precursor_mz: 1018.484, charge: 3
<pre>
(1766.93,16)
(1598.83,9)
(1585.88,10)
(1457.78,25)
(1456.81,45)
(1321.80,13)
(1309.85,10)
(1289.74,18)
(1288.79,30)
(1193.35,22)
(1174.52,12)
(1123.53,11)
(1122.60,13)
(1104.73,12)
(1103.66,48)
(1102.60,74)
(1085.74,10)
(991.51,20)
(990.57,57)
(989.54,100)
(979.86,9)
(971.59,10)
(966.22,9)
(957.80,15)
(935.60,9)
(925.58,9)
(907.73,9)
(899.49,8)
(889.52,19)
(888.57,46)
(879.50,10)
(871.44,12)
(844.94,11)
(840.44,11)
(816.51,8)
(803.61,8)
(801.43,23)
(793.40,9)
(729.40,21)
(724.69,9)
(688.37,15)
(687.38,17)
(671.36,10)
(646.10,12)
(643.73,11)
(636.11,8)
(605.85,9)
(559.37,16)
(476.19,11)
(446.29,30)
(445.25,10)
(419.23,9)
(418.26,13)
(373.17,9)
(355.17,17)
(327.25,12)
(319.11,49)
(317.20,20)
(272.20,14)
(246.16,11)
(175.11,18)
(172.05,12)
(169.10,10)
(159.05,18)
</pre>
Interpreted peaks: y(1) +R = 175.11; y(2) +A = 246.16; y(3) +A = 317.20; y(4) +E = 446.29; y(5) +I = 559.37; y(6) +Q = 687.38; y(7) +N = 801.43; y(8) +S = 888.57; y(9) +T = 989.54; y(10) +I = 1102.60; y(11) +W = 1288.79; y(13) +PA = 1456.81; y(14) +E = 1585.88; y(14)^2 = 793.40; b(2) +GN = 172.05; b(3) +F = 319.11; b(4) +V = 418.26; b(11) = 1122.60; y(8)-NH3 = 871.44; y(9)-H2O = 971.59; y(24)-H2O^2 = 1309.85; imm W = 159.05; y(8) 13C = 889.52; y(9) 13C = 990.57; y(10) 13C = 1103.66; b(11) 13C = 1123.53; y(11) 13C = 1289.74; y(13) 13C = 1457.78
ID: GNFVSNGEFGIQAM[+15.9949]EPAWITSNQIEAAR
Estimated probability: 99%
Not ruled out: n/a
Modifications: oxidation on M14
Calculated mass: 3052.4349 Da
Explained intensity: 65%
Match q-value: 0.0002
Protein match: Large ribosomal subunit protein uL16 (rplP, B8I7Y6)
Protein positions: 24-51
Neutral mass: 3052.430 Da
Residues the ladder does not order: G1-N2, S5-I11, Q12-M14, P16-A17

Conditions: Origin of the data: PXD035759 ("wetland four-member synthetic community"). Recorded for this sample: organism: Ruminiclostridium cellulolyticum + Desulfovibrio vulgaris + Methanospirillum hungatei + Methanosaeta concilii; strain: H10 + Hildenborough + JF-1 + GP6; material: cells (quad-culture cell pellet); medium: modified VM medium with 10 g/L cellulose. The peptides result from digestion with trypsin. Fragmentation: HCD; instrument: LTQ Orbitrap Elite. Fragment tolerance: 0.5 m/z.